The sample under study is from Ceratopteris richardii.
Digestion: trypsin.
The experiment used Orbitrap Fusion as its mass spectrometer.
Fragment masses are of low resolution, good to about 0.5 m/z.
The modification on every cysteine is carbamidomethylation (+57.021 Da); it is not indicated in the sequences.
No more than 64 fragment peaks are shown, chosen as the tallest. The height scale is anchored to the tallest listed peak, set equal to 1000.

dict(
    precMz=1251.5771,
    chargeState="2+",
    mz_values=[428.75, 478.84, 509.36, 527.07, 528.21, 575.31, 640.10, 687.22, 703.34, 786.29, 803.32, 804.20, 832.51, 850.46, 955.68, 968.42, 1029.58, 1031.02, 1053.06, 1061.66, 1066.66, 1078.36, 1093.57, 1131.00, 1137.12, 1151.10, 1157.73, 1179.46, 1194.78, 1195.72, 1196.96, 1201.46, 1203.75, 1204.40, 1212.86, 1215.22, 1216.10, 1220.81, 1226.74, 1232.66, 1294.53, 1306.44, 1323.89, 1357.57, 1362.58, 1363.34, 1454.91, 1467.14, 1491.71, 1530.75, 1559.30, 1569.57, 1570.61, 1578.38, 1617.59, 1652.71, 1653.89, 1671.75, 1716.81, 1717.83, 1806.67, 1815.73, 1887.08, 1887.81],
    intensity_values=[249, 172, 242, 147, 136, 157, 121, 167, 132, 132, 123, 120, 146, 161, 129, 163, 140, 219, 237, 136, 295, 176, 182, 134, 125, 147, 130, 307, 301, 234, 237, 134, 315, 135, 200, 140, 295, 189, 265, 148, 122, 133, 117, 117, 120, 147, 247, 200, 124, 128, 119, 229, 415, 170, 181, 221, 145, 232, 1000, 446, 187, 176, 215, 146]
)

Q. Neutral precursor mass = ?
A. The expression (m/z − 1.00728) × 2 evaluates to 2501.140 Da.

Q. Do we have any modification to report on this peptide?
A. Yes, the peptide carries oxidation on M17.

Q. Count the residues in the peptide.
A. 21 amino acid residues.

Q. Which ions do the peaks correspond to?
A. 850.46 y7, 1066.66 y9, 1179.46 y10, 1454.91 y12, 1569.57 y13, 1716.81 y14, 1815.73 y15, 1887.08 y16, 1194.78 y20++, 687.22 b6, 786.29 b7, 1323.89 b11, 1652.71 b14, 832.51 y7-H2O, 1653.89 b14 M+1, 1717.83 y14 M+1

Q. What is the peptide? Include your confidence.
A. LQENMAVFDFQLSEEDM(+15.99)QAIK
Est. probability: 99%

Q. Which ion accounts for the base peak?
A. m/z 1716.81 is due to y14, that is, the last 14 residues (FDFQLSEEDMQAIK), charge 1+.